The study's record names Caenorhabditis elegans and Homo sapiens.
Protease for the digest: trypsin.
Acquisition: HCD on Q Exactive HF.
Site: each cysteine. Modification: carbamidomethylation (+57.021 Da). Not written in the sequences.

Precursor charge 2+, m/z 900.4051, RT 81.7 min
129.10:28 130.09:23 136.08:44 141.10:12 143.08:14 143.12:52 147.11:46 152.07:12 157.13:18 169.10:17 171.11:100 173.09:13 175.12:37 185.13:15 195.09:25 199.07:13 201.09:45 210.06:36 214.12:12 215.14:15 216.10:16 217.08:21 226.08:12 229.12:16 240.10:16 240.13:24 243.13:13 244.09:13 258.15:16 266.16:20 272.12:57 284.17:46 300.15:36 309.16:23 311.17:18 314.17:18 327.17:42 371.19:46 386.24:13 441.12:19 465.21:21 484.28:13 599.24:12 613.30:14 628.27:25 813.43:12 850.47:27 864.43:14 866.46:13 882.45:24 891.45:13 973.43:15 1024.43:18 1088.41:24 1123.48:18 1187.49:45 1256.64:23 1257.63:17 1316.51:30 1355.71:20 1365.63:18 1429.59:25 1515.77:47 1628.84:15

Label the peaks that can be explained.
147.11 is y1, 465.21 is y4, 628.27 is y5, 1088.41 is y9, 1187.49 is y10, 1316.51 is y11, 171.11 is b2, 300.15 is b3, 371.19 is b4, 484.28 is b5, 129.10 is y1-H2O, 130.09 is y1-NH3, 1024.43 is y9-CH4SO, 1365.63 is y12-CH4SO, 143.12 is a2, 272.12 is int(AEA), 314.17 is int(EAL), 136.08 is immonium Y

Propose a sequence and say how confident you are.
VAEALEVDTDEYGM[Oxidation]NK
P(correct): 99%